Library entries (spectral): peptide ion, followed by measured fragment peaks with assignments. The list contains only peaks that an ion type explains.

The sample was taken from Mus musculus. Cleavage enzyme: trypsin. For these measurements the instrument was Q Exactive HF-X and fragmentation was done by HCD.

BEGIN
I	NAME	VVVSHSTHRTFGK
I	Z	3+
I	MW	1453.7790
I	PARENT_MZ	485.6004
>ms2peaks
- [110.071]=14 [immonium H]
- [120.081]=4 [immonium F]
- [129.102]=9 [y1-H2O]
- [130.086]=3 [y1-NH3]
- [147.113]=4 [y1]
- [171.149]=84 [a2]
- [186.124]=1 [y2-H2O]
- [187.106]=2 [y2-NH3]
- [197.104]=3 [int(SH-CO)]
- [199.144]=35 [b2]
- [204.135]=6 [y2]
- [207.087]=1 [int(SH-H2O)]
- [225.098]=14 [int(SH)]
- [306.156]=5 [int(VSH-H2O)]
- [312.131]=2 [int(SHS)]
- [324.167]=8 [int(VSH)]
- [351.202]=3 [y3]
- [386.533]=4 [y10³⁺]
- [411.198]=2 [int(VSHS)]
- [419.555]=9 [y11³⁺]
- [423.735]=2 [y7²⁺]
- [452.252]=3 [y4]
- [452.577]=4 [y12³⁺]
- [467.248]=7 [y8²⁺]
- [526.773]=8 [y9-H2O²⁺]
- [535.777]=31 [y9²⁺]
- [570.287]=9 [y10-H2O²⁺]
- [579.293]=50 [y10²⁺]
- [608.351]=5 [y5]
- [619.821]=16 [y11-H2O²⁺]
- [628.828]=100 [y11²⁺]
- [669.353]=6 [y12-H2O²⁺]
- [678.361]=27 [y12²⁺]
- [745.408]=9 [y6]
- [846.458]=11 [y7]
- [915.479]=3 [y8-H2O]
- [916.468]=2 [y8-NH3]
- [933.488]=27 [y8]
- [1070.545]=3 [y9]
- [1157.580]=2 [y10]
END
Probability correct: 99%

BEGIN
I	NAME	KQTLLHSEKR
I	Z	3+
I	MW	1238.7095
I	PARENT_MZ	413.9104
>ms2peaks
- [86.097]=51 [immonium L/I]
- [110.072]=100 [immonium H]
- [112.087]=17 [immonium R-NH3]
- [175.120]=51 [y1]
- [216.630]=55 [y3²⁺]
- [240.133]=12 [b2-NH3]
- [303.214]=36 [y2]
- [320.167]=19 [y5-NH3²⁺]
- [328.677]=54 [y5²⁺]
- [385.215]=20 [y6²⁺]
- [396.223]=13 [b7-NH3²⁺]
- [408.236]=56 [precursor-NH3³⁺]
- [441.757]=14 [y7²⁺]
- [483.288]=15 [y8-H2O²⁺]
- [492.288]=24 [y8²⁺]
- [502.268]=15 [y4-NH3]
- [519.290]=87 [y4]
- [547.311]=17 [y9-H2O²⁺]
- [547.805]=44 [y9-NH3²⁺]
- [556.314]=30 [y9²⁺]
- [584.378]=19 [b5]
- [656.348]=49 [y5]
- [769.436]=12 [y6]
END
Probability correct: 99%